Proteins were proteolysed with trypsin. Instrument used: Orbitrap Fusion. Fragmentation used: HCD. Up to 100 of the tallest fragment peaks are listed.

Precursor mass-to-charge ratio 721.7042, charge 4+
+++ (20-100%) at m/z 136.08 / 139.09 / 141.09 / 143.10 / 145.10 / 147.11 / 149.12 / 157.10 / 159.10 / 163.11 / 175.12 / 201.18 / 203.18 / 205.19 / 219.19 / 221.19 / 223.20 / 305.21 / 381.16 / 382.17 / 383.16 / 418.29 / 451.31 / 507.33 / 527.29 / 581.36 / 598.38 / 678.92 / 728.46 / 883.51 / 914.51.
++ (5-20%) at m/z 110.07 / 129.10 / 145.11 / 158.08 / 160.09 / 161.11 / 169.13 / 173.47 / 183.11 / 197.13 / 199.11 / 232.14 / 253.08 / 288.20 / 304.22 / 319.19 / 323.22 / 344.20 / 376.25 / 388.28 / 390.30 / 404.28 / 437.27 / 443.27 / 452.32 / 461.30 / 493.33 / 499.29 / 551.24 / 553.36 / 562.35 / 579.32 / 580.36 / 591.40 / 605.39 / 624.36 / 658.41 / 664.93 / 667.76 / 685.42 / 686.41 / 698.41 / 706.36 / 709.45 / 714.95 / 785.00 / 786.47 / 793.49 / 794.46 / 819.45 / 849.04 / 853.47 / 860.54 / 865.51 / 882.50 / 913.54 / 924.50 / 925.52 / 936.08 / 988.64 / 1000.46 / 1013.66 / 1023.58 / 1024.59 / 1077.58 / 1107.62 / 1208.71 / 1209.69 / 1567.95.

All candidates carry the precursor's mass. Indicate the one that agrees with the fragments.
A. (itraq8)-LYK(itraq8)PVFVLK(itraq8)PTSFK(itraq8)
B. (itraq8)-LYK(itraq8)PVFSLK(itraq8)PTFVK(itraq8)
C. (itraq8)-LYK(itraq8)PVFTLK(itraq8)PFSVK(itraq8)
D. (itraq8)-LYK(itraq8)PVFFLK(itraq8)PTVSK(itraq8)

Answer: A
Per candidate, the matched b and y ions number 17 for A, 8 for B, 8 for C and 8 for D.

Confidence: 99%
Fragment annotation: Y immonium = 136.08; int. PVF = 344.20; a1 = 390.30; b1 = 418.29; y1 = 451.31; b3²⁺ = 507.33; a2 = 553.36; b2 = 581.36; y2 = 598.38; b5²⁺ = 605.39; y6²⁺ = 658.41; b9³⁺ = 667.76; b6²⁺ = 678.92; y3 = 685.42; y7²⁺ = 714.95; b7²⁺ = 728.46; b8²⁺ = 785.00; y4 = 786.47; y5-H2O = 865.51; y5 = 883.51; y11²⁺ = 936.08; int. PVFVLK(itraq8) = 988.64; b3 = 1013.66